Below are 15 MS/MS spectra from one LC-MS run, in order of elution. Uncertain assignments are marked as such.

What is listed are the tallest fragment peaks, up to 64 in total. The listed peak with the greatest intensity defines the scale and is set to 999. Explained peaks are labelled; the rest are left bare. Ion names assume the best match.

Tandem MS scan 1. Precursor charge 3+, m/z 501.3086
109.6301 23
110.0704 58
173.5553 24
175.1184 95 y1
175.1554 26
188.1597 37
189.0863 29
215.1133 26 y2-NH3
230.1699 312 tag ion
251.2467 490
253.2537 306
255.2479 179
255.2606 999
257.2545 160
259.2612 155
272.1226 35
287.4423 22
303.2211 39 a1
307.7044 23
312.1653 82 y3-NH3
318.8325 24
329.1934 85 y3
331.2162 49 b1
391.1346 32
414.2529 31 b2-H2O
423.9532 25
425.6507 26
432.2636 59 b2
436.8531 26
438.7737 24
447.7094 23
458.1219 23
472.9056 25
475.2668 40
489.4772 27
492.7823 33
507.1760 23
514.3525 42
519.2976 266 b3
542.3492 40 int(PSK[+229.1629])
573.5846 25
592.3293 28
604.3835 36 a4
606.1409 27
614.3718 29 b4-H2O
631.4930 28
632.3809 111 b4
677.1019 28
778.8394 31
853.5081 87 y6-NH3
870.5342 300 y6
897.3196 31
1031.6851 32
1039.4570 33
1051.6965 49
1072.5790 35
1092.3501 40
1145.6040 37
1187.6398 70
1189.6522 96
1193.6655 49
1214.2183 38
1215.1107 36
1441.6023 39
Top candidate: [+229.1629]-TTSIPSK[+229.1629]PGR
Confidence: 99%
Mods: a TMT 6/10/11-plex tag on the N-terminus and a TMT 6/10/11-plex tag on K7
Formula: C60[13C]8H118N16[15N]2O19
Precursor error: +0.7 ppm
Explained intensity: 31%
From protein: Integrin alpha 8 (MGAL_10B061262, A0A8B6HS10)
Taxon: Mytilus galloprovincialis

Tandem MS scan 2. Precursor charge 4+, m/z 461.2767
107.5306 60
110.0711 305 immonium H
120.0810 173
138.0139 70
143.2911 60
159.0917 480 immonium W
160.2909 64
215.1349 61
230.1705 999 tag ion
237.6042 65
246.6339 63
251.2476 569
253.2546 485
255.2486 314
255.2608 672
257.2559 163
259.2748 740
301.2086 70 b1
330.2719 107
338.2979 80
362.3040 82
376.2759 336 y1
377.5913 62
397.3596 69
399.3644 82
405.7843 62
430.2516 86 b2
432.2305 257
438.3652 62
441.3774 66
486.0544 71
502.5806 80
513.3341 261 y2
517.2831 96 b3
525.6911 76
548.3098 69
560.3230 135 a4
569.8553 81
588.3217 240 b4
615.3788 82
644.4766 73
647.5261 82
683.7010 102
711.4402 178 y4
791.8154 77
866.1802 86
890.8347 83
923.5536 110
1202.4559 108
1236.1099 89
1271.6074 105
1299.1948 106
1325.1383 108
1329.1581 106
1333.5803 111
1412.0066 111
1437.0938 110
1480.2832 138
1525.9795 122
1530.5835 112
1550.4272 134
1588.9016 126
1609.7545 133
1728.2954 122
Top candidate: [+229.1629]-AESAWK[+229.1629]PTHK[+229.1629]
Confidence: 90%
Mods: a TMT 6/10/11-plex tag on the N-terminus, a TMT 6/10/11-plex tag on K6 and a TMT 6/10/11-plex tag on K10
Formula: C76[13C]12H139N18[15N]3O21
Precursor error: +0.5 ppm
Explained intensity: 30%

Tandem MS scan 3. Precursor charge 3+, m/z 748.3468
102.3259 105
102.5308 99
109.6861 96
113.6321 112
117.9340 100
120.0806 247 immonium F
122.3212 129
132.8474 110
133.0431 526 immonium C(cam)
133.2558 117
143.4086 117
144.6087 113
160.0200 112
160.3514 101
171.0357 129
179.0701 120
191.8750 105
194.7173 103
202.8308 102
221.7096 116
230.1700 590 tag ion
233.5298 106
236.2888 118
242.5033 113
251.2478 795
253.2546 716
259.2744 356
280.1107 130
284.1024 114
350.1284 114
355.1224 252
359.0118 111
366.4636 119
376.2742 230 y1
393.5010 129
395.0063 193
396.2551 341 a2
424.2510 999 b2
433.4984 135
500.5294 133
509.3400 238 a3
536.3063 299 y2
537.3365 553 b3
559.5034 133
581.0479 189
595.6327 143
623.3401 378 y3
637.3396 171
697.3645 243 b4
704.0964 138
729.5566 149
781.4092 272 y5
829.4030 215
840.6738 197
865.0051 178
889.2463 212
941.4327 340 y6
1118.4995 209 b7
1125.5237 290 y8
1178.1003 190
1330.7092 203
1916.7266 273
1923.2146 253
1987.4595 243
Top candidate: [+229.1629]-GHLC[+57.0215]C[+57.0215]FNPSC[+57.0215]GTSC[+57.0215]K[+229.1629]
Confidence: 99%
Mods: a TMT 6/10/11-plex tag on the N-terminus, carbamidomethylation on C4, carbamidomethylation on C5, carbamidomethylation on C10, carbamidomethylation on C14 and a TMT 6/10/11-plex tag on K15
Formula: C86[13C]8H149N25[15N]2O28S4
Precursor error: +1.3 ppm
Explained intensity: 40%
From protein: WAP domain-containing protein (MGAL_10B019187, A0A8B6G479)
Taxon: Mytilus galloprovincialis

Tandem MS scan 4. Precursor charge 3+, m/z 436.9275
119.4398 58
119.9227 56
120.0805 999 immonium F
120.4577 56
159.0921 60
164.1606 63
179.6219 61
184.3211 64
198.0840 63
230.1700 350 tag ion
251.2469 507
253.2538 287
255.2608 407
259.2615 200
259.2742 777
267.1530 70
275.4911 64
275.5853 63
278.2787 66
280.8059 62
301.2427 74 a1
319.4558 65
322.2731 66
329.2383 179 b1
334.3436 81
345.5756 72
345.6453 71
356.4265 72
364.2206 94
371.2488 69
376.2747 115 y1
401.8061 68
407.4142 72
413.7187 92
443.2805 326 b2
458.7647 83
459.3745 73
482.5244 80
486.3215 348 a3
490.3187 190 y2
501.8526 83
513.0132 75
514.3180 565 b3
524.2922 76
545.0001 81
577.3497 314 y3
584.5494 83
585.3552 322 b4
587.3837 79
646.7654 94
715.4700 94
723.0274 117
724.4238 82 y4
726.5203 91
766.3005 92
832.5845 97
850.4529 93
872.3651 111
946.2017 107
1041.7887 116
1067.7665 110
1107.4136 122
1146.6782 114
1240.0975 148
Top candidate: [+229.1629]-VNAAFSNK[+229.1629]
Confidence: 99%
Mods: a TMT 6/10/11-plex tag on the N-terminus and a TMT 6/10/11-plex tag on K8
Formula: C53[13C]8H99N13[15N]2O16
Precursor error: +0.3 ppm
Explained intensity: 39%
From protein: Thiaminase-2/PQQC domain-containing protein (MGAL_10B065752, A0A8B6EB99)
Taxon: Mytilus galloprovincialis

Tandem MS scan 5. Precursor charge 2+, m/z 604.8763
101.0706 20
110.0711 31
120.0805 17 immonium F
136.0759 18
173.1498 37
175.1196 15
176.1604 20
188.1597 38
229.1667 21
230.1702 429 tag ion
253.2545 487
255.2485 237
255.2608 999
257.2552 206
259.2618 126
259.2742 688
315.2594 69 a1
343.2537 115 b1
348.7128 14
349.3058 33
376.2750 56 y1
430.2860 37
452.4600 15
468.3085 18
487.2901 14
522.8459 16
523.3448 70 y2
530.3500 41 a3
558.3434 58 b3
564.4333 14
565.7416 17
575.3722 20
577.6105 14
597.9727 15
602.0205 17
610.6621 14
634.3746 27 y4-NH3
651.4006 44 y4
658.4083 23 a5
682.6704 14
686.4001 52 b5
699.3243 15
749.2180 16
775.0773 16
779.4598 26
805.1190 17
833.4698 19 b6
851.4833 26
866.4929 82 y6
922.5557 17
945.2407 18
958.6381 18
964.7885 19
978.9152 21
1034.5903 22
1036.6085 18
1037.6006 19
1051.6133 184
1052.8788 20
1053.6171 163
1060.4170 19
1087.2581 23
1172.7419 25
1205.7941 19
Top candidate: [+229.1629]-LTNAGFK[+229.1629]
Confidence: 40%

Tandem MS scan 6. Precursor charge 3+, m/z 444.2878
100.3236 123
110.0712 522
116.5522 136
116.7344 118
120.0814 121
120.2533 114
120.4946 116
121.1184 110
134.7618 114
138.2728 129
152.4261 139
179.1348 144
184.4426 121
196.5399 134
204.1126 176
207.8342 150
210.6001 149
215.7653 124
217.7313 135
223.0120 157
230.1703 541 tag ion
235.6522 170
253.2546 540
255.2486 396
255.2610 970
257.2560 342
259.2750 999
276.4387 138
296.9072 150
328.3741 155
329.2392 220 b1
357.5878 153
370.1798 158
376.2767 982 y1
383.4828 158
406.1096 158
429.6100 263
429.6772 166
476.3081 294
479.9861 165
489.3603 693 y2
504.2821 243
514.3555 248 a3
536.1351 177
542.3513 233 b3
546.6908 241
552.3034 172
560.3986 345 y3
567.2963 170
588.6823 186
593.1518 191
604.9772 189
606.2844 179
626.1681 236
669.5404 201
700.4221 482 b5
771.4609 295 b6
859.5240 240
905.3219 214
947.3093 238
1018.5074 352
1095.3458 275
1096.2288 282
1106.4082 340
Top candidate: [+229.1629]-VNVTGAALK[+229.1629]
Confidence: 98%
Mods: a TMT 6/10/11-plex tag on the N-terminus and a TMT 6/10/11-plex tag on K9
Formula: C54[13C]8H109N13[15N]2O16
Precursor error: +2.2 ppm
Explained intensity: 24%

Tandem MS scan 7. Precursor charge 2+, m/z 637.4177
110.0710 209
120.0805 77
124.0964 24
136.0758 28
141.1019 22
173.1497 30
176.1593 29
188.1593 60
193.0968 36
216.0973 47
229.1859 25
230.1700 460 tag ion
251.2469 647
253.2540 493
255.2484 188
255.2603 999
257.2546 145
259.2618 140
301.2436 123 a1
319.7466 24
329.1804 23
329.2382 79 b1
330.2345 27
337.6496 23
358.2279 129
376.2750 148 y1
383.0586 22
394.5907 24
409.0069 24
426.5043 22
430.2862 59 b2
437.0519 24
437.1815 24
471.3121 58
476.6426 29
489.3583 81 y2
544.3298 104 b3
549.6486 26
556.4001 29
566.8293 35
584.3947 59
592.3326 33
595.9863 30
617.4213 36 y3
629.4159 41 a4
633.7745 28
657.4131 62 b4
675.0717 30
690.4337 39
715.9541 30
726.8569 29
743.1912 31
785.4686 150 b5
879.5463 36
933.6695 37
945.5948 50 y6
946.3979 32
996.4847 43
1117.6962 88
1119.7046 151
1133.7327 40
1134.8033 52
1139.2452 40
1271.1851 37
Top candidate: [+229.1629]-VTNLQIK[+229.1629]
Confidence: 75%

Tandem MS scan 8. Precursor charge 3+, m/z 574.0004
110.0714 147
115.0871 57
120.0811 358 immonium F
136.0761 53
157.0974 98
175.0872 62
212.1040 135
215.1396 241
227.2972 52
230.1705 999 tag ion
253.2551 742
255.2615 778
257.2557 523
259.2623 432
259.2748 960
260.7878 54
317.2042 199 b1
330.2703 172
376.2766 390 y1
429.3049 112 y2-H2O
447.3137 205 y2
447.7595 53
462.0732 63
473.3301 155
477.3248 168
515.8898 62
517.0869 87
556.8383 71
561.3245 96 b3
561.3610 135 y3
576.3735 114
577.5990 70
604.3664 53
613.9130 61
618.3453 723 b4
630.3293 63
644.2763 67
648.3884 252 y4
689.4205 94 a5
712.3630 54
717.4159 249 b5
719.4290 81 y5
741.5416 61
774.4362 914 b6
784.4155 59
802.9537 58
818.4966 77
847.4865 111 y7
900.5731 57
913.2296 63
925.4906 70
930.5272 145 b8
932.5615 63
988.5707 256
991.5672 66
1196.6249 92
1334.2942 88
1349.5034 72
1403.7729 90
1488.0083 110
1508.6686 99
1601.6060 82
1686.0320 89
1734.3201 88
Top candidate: [+229.1629]-SPFGVGVGAASNAK[+229.1629]
Confidence: 99%
Mods: a TMT 6/10/11-plex tag on the N-terminus and a TMT 6/10/11-plex tag on K14
Formula: C71[13C]8H128N18[15N]2O22
Precursor error: +4.2 ppm
Explained intensity: 41%
From protein: Calponin-homology (CH) domain-containing protein (MGAL_10B092334B, A0A8B6CEG0)
Taxon: Mytilus galloprovincialis

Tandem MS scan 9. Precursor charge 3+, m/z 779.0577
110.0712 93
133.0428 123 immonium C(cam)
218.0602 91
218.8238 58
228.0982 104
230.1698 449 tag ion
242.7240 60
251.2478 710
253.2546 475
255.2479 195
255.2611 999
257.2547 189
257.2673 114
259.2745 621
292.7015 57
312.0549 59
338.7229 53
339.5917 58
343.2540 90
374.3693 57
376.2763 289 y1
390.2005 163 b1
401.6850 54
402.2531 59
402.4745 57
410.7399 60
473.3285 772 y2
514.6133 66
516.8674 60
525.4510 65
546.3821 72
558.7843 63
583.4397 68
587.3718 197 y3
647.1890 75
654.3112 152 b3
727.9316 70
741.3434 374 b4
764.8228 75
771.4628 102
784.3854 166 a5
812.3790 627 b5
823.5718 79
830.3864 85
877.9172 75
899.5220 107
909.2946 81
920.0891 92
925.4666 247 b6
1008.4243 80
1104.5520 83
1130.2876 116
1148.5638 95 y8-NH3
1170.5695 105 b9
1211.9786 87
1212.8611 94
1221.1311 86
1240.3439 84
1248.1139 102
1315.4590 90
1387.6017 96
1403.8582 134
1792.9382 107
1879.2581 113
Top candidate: [+229.1629]-C[+57.0215]YTSAITGSM[+15.9949]TGC[+57.0215]LNPK[+229.1629]
Confidence: 99%
Mods: a TMT 6/10/11-plex tag on the N-terminus, carbamidomethylation on C1, oxidation on M10, carbamidomethylation on C13 and a TMT 6/10/11-plex tag on K17
Formula: C92[13C]8H165N23[15N]2O32S3
Precursor error: +3.8 ppm
Explained intensity: 36%
From protein: Uncharacterized protein (MGAL_10B068679, A0A8B6CG35)
Taxon: Mytilus galloprovincialis

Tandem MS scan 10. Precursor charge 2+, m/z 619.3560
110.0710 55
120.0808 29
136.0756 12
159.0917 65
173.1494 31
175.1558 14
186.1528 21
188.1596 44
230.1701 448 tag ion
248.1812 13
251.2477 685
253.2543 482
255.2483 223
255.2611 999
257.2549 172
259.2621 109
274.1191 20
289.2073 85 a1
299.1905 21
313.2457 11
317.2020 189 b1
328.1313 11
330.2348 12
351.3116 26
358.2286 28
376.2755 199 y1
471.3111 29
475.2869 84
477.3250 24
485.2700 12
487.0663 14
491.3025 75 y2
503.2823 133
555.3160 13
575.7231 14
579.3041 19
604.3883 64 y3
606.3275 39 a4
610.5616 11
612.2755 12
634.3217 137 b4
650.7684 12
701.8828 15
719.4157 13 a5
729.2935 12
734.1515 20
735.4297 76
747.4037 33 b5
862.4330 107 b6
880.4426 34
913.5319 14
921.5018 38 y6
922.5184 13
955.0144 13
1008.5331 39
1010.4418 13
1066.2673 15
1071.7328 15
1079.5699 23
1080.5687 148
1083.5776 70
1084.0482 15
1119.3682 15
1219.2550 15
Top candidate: [+229.1629]-STESLDK[+229.1629]
Confidence: 40%

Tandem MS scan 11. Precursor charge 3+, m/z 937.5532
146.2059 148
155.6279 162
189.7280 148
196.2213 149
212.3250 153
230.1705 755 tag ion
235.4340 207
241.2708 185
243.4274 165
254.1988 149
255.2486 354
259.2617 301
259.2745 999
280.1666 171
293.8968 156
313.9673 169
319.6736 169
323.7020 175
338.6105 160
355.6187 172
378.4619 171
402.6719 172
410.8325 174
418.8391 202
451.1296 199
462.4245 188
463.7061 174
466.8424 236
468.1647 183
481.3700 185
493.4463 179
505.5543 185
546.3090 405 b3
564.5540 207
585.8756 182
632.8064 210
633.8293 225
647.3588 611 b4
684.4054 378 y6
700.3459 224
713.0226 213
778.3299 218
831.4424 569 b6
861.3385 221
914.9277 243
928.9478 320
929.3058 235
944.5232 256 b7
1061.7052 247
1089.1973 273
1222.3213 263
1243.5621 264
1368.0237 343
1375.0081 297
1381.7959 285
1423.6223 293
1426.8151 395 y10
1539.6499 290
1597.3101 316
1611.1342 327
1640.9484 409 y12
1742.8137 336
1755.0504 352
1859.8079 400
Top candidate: [+229.1629]-SQTTPSLLIITEQQK[+229.1629]PLPTTR
Confidence: 90%
Mods: a TMT 6/10/11-plex tag on the N-terminus and a TMT 6/10/11-plex tag on K15
Formula: C119[13C]8H218N30[15N]2O38
Precursor error: +2.1 ppm
Explained intensity: 22%
From protein: Uncharacterized protein (MGAL_10B050709, A0A8B6G8Y8)
Taxon: Mytilus galloprovincialis

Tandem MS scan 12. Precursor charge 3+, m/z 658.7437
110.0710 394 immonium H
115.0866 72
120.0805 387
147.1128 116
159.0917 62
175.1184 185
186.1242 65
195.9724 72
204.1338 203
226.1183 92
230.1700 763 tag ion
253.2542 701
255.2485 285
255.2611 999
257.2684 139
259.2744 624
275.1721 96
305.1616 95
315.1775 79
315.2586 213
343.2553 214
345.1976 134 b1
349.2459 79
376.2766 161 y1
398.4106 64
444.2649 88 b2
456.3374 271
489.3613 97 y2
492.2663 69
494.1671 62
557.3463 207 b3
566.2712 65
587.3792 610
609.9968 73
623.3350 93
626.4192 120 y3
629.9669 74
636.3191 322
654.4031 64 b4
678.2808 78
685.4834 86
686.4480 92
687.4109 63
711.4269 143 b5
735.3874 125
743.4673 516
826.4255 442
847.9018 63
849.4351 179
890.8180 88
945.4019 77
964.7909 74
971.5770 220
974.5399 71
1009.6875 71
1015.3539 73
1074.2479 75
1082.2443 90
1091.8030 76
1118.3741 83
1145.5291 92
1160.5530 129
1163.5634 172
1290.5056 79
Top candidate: [+229.1629]-DVIPGVSPQILHIK[+229.1629]
Confidence: 90%
Mods: a TMT 6/10/11-plex tag on the N-terminus and a TMT 6/10/11-plex tag on K14
Formula: C86[13C]8H158N20[15N]2O23
Precursor error: +0.7 ppm
Explained intensity: 18%
From protein: Phosphoinositide phospholipase C (MGAL_10B076822, A0A8B6DQJ6)
Taxon: Mytilus galloprovincialis

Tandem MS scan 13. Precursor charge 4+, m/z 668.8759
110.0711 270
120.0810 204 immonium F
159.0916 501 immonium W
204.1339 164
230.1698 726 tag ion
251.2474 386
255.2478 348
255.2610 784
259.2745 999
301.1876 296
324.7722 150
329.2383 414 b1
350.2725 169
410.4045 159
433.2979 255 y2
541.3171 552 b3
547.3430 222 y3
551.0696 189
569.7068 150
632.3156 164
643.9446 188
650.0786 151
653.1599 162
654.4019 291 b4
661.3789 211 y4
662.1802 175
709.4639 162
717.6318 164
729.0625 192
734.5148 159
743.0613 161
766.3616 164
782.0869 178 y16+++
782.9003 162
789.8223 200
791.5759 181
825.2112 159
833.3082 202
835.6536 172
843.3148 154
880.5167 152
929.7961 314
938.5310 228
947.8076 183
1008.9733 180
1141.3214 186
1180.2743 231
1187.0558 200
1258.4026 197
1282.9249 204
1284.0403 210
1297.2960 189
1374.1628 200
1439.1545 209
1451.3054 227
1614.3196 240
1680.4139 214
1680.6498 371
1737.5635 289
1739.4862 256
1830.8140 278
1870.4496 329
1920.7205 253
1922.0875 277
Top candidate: [+229.1629]-VPDIPIK[+229.1629]NFNNDWNNGK[+229.1629]
Confidence: 90%
Mods: a TMT 6/10/11-plex tag on the N-terminus, a TMT 6/10/11-plex tag on K7 and a TMT 6/10/11-plex tag on K17
Formula: C113[13C]12H193N28[15N]3O33
Precursor error: +2.0 ppm
Explained intensity: 22%

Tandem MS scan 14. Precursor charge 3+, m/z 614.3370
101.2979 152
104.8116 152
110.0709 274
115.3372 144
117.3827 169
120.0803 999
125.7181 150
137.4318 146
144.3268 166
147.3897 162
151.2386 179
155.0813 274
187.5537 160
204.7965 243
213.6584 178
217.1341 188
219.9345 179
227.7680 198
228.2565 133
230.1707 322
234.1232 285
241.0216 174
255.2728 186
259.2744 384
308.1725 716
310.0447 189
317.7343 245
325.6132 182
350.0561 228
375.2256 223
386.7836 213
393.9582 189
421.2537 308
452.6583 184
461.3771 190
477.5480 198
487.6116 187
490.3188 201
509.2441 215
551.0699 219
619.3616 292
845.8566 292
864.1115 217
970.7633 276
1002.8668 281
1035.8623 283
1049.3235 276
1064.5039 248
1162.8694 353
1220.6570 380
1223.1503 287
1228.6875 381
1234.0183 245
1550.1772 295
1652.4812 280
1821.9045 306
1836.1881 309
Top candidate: unknown

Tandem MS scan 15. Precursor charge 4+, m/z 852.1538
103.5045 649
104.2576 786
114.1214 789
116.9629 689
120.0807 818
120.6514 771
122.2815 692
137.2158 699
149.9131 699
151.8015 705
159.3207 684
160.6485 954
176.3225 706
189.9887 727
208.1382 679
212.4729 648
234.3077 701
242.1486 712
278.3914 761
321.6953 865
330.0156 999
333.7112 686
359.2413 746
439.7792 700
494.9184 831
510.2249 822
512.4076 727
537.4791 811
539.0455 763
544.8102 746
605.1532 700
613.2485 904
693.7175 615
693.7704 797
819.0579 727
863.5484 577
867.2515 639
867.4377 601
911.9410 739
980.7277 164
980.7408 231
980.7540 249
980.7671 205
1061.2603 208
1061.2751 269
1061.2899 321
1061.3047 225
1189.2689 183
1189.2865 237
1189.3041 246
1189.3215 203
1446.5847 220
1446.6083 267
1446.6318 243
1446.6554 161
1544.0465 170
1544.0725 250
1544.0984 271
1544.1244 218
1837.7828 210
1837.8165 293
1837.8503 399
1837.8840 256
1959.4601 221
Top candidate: no confident match

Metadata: The sample under study is from Mytilus galloprovincialis. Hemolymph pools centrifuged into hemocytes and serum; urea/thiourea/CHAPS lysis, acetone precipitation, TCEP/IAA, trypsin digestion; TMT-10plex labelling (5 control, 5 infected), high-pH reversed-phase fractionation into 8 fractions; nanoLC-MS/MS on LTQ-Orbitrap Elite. Sample conditions: run type: fraction series; material: hemocytes; tmt mix: 5 control and 5 Vibrio splendidus infected pools; fraction: high pH fraction 7. Enzyme: trypsin. Analysis was carried out on LTQ Orbitrap Elite.